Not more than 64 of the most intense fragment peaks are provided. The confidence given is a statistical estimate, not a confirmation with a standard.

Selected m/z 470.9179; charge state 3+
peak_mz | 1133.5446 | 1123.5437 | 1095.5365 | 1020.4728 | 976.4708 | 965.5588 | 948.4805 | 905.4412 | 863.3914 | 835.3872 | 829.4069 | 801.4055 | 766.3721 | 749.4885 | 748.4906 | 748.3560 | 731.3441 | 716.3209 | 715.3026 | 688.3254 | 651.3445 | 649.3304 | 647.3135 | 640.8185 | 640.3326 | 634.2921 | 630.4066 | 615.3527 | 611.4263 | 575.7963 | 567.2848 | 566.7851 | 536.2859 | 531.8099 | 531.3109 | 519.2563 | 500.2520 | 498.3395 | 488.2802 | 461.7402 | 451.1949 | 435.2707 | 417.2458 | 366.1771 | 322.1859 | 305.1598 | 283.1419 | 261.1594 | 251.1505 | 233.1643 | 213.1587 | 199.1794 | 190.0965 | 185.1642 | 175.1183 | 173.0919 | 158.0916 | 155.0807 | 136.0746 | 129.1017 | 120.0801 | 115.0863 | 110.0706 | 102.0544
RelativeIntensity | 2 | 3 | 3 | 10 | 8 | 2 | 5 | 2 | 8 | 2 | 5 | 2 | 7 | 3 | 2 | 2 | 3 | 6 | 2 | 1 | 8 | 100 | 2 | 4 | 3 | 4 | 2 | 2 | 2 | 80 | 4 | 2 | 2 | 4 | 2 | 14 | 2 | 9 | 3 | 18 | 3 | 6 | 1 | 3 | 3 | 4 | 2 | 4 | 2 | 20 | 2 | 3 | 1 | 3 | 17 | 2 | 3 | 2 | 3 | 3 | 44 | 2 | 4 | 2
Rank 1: IFLDRDSELFR
Confidence: almost certain
Explained intensity: 77%
Bond coverage: 9 of 10
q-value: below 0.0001
Protein match: Kelch repeat and K+ channel tetramerisation domain containing protein (TGME49_262150, S8F4L7)
Protein positions: 486-496
Organism: Toxoplasma gondii
Peak labels:
y1 175.12
y2 322.19
y3 435.27
y5 651.34
y6 766.37
y7^2 461.74
y8^2 519.26
y9^2 575.80
y10^2 649.33
b2 261.16
b8 976.47
y1-NH3 158.09
y2-NH3 305.16
y6-H2O 748.36
y7-NH3 905.44
y8-NH3 1020.47
y9-H2O^2 566.79
y9-NH3^2 567.28
y10-NH3^2 640.82
a2 233.16
a8 948.48
immonium E 102.05
immonium F 120.08

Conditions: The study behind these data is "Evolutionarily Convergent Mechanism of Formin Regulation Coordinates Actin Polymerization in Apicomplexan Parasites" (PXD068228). Organism of origin: Toxoplasma gondii ME49. Conditions of this sample: strain: ME49; extract: in-gel tryptic digest. Enzyme used for proteolysis: trypsin. MS used: Orbitrap Eclipse.